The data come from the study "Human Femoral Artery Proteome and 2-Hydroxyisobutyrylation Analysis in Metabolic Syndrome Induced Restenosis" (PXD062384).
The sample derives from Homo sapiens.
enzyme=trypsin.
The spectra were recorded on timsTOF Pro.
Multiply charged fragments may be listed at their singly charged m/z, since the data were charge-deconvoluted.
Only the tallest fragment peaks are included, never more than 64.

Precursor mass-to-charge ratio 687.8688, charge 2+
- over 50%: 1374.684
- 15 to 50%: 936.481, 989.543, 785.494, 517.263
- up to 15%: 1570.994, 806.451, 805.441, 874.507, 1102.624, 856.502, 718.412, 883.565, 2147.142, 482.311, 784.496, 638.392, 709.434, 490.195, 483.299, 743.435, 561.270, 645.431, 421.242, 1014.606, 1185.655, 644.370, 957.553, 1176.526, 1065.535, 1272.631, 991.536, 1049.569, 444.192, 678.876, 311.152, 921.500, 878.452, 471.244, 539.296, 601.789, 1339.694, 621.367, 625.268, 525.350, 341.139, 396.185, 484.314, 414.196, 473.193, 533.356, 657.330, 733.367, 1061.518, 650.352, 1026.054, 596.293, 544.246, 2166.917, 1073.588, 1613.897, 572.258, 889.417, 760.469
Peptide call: EPVIMSTLETVR - fairly high
Molecular formula: C59H103N15O20S
Theoretical neutral mass: 1373.7225 Da
Explained intensity: 16%
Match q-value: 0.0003
Source protein: Dystrophin (DMD, P11532)
Protein positions: 2859-2870
Taxon: Homo sapiens
Observed mass: 1373.723 Da
Matched peaks: y8 936.481 | y7 iso1 806.451 | y7 805.441 | y6 718.412 | b4-H2O 421.242 | y9 1049.569 | b6 657.330